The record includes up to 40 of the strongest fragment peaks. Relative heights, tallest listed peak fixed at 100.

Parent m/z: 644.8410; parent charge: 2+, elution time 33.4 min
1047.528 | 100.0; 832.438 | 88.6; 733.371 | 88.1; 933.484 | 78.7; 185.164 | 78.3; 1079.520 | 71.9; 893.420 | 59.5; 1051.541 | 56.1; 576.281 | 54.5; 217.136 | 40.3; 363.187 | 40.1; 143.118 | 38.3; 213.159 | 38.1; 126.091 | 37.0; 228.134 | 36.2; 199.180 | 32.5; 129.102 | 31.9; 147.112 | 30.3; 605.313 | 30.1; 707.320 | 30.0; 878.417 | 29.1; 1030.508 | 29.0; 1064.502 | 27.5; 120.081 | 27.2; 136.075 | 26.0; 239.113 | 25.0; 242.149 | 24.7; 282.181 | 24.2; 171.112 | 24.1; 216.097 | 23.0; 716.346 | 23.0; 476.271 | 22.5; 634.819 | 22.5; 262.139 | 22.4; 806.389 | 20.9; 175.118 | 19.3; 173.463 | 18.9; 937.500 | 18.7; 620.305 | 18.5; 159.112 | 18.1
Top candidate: AGINTVQELTDK - 0.99
PTMs: none
Calculated monoisotopic mass: 1287.6670 Da
Error: +0.3 ppm
Bonds covered: 9 of 11
Neutral mass: 1287.667 Da
Stretches of unproven order: A1-I3
Interpreted peaks: 147.112 = y1; 262.139 = y2; 363.187 = y3; 476.271 = y4; 605.313 = y5; 733.371 = y6; 832.438 = y7; 933.484 = y8; 1047.528 = y9; 242.149 = b3; 129.102 = y1-H2O; 716.346 = y6-NH3; 1030.508 = y9-NH3

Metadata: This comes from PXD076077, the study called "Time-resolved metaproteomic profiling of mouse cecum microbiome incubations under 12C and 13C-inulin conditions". The sample was digested using trypsin. Acquisition details: instrument Orbitrap Fusion, fragmentation HCD.